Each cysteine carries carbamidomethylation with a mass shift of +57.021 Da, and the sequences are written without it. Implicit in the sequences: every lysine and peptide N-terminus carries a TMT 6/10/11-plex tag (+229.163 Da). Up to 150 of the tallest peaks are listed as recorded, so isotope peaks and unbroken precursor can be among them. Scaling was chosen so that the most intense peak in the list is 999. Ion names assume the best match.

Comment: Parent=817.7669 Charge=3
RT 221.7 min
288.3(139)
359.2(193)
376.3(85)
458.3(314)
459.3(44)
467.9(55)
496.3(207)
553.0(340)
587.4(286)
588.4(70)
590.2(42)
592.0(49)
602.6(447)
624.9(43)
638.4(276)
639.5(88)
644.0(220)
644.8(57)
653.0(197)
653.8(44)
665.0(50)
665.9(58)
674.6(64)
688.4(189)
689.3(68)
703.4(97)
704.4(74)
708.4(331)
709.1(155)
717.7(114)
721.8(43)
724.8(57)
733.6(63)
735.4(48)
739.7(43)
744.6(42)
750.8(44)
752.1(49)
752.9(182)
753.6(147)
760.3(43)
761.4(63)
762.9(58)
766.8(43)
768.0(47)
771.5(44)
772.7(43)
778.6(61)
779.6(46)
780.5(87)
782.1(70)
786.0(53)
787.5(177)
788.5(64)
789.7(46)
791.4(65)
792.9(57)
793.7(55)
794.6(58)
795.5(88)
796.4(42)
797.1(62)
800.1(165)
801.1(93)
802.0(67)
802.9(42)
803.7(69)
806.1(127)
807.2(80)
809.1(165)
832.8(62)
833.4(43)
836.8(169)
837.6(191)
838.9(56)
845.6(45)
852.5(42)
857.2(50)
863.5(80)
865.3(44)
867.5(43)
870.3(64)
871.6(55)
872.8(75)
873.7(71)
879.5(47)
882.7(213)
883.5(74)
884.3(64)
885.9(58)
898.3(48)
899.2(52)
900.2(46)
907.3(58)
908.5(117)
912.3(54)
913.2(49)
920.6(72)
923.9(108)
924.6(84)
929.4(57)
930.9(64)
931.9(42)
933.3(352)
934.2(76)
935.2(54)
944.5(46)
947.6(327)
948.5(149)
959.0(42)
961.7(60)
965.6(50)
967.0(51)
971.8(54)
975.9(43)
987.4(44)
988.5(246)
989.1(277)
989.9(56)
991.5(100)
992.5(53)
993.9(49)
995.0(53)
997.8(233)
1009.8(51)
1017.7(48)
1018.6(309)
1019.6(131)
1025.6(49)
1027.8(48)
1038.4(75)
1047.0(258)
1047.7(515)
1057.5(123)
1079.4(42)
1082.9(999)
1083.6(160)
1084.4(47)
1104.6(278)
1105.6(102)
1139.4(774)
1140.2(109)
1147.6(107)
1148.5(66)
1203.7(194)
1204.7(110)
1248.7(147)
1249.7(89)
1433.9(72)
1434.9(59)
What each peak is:
288.3  y(2)
359.2  y(3)
458.3  y(4)
587.4  y(5)
688.4  y(6)
787.5  y(7)
947.6  y(8)
1018.6  y(9)
1147.6  y(10)
1248.7  y(11)
638.4  b(4)
735.4  b(5)
863.5  b(6)
991.5  b(8)
1104.6  b(9)
553.0  b(9)++
1203.7  b(10)
602.6  b(10)++
653.0  b(11)++
717.7  b(12)++
752.9  b(13)++
882.7  b(15)++
933.3  b(16)++
997.8  b(17)++
1047.0  b(18)++
1139.4  b(20)++
644.0  b(11)-H2O++
708.4  b(12)-H2O++
988.5  b(17)-H2O++
1082.9  b(19)++ or y(20)++
459.3  y(4) isotope
588.4  y(5) isotope
639.5  b(4) isotope
689.3  y(6) isotope
788.5  y(7) isotope
948.5  y(8) isotope
992.5  b(8) isotope
1019.6  y(9) isotope
1105.6  b(9) isotope
1148.5  y(10) isotope
1204.7  b(10) isotope
1249.7  y(11) isotope
Proposed sequence: GFGFPQAGLVTEACVTEVAIR [near certain, 99%]
Modified residues: only the fixed ones; Elemental formula: C107[13C]4H176N27[15N]O32S; Error: -1.7 ppm; Share of listed intensity explained: 53%; From protein: Aldehyde oxidase 1 (Aox1, Q9Z0U5); Protein positions: 917-937

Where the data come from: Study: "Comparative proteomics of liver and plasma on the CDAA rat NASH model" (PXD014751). The specimen is from Rattus norvegicus. The proteins underwent trypsin digestion. Note that the data were acquired on Orbitrap Fusion Lumos with CID fragmentation. Fragments were measured at unit resolution, so match them within 0.5 m/z.